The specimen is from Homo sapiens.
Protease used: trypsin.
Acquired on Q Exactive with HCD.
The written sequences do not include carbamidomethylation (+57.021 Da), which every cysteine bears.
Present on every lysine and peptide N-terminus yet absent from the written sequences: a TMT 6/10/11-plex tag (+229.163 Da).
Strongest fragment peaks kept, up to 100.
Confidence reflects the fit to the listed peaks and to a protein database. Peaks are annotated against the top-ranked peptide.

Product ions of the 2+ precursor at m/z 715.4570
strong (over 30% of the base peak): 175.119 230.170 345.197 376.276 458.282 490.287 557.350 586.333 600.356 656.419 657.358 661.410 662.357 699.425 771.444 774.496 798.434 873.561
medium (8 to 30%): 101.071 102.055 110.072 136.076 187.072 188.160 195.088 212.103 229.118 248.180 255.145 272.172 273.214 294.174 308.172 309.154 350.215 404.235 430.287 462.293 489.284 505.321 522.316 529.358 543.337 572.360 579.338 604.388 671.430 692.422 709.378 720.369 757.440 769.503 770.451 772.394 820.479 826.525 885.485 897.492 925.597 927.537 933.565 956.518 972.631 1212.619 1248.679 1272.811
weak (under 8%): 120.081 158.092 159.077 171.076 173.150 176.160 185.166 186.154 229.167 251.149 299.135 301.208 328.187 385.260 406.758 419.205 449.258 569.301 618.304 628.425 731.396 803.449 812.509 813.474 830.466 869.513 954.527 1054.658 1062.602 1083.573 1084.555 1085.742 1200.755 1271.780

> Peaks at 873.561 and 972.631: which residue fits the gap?
That is a gap of 99.070, so it matches valine (V) (residue mass 99.068).

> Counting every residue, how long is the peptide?
9 amino acid residues.

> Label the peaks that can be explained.
102.055 -> immonium E, 230.170 -> whole tag, 345.197 -> b1, 376.276 -> y1, 430.287 -> a2, 458.282 -> b2, 505.321 -> y2, 529.358 -> a3, 557.350 -> b3, 604.388 -> y3, 628.425 -> a4, 656.419 -> b4, 661.410 -> y4, 769.503 -> b5, 774.496 -> y5, 826.525 -> b6, 873.561 -> y6, 925.597 -> b7, 972.631 -> y7

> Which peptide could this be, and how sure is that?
{"DIVVLGVEK": 0.99}
Probably mixed in: SSPVVIDASTAIDAPSNLR, charge 3, m/z 714.73; its peaks: 175.119 -> y1, 404.235 -> b2, 586.333 -> y5, 600.356 -> b4, 699.425 -> b5, 772.394 -> y7, 812.509 -> b6, 885.485 -> y8, 927.537 -> b7, 956.518 -> y9